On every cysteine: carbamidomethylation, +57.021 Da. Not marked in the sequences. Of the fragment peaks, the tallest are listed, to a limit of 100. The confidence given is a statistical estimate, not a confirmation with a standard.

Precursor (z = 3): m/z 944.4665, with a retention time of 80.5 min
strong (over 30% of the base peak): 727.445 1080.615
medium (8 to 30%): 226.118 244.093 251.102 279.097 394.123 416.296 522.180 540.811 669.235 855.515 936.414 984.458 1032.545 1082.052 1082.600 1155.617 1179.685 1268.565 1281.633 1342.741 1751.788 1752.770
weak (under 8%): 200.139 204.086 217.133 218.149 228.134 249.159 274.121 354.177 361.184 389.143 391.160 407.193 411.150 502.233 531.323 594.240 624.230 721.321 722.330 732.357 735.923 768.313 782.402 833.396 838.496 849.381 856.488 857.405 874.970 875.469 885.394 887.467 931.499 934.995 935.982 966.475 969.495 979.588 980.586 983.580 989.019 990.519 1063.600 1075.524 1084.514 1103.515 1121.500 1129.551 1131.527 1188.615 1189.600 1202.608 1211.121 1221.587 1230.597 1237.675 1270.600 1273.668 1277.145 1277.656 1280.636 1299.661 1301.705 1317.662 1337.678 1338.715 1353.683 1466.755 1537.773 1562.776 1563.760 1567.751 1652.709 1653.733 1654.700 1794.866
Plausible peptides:
* DYDQFVSDIYDKYVPQQPVDIKR (99%)
Mods: none | Calculated monoisotopic mass: 2830.3814 Da | Mass error: -1.3 ppm | Backbone bonds with an ion: 16 of 22 | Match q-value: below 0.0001 | Stretches of unproven order: D1-Y2, F5-V6, Y10-D11, P18-V19, I21-R23
Peak annotations: 416.296 y(3)+; 531.323 y(4)+; 727.445 y(6)+; 855.515 y(7)+; 983.580 y(8)+; 1080.615 y(9)+; 540.811 y(9)++; 1179.685 y(10)+; 1342.741 y(11)+; 735.923 y(12)++; 874.970 y(14)++; 931.499 y(15)++; 989.019 y(16)++; 1032.545 y(17)++; 1155.617 y(19)++; 1277.145 y(21)++; 279.097 b(2)+; 394.123 b(3)+; 522.180 b(4)+; 768.313 b(6)+; 1652.709 b(13)+; 1751.788 b(14)+; 200.139 y(3)-NH3++; 1063.600 y(9)-NH3+; 1211.121 y(20)-NH3++; 251.102 a(2)+; 226.118 int(PQ); 244.093 int(DQ); 354.177 int(PQQ); 391.160 int(DQF); 407.193 int(YDK); 875.469 y(14)++ isotope; 1277.656 y(21)++ isotope

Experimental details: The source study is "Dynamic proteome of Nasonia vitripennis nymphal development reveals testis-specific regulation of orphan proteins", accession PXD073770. Species sampled: Nasonia vitripennis. The protease used was trypsin. Spectrometer: Q Exactive HF.